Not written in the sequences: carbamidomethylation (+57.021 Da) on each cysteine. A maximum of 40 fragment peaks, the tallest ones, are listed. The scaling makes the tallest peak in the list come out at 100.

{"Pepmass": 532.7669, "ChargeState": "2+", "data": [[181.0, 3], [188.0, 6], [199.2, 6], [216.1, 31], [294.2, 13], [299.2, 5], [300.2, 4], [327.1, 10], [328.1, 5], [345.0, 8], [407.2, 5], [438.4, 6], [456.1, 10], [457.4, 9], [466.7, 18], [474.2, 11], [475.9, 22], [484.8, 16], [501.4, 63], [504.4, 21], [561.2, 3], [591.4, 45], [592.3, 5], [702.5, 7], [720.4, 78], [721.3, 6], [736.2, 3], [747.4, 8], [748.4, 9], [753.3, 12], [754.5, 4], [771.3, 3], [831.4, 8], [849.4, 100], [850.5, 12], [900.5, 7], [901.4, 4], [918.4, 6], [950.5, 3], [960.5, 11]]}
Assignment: NTEESPIFK [firm]
PTMs: none | Chemical formula: C47H73N11O17 | Mass error: +0.6 ppm | Backbone bonds with an ion: 8 of 8 | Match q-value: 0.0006 | Species: Bacillus subtilis | Observed mass: 1063.519 Da | Termini: one end was not made by the enzyme
Fragment assignments:
a2	188.0
b2-NH3	199.2
b2	216.1
y2	294.2
b3-H2O	327.1
b3	345.0
y3	407.2
b4-H2O	456.1
y8-H2O 2+	466.7
b4	474.2
y8 2+	475.9
y4	504.4
b5	561.2
y5	591.4
y5 13C	592.3
y6-H2O	702.5
y6	720.4
y6 13C	721.3
b7-H2O	753.3
b7-H2O 13C	754.5
b7	771.3
y7-H2O	831.4
y7	849.4
y7 13C	850.5
b8-H2O	900.5
b8	918.4
y8	950.5

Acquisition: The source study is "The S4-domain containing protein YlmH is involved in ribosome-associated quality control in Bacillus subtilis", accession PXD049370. The sample derives from Bacillus subtilis subsp. subtilis str. 168. Conditions of this sample: strain: 168; material: cells; medium: LB; extract: anti-FLAG affinity pull-down, in-gel tryptic digest. Digest: trypsin. Data were collected on Q Exactive Plus. Expect fragment mass errors of up to 0.5 m/z.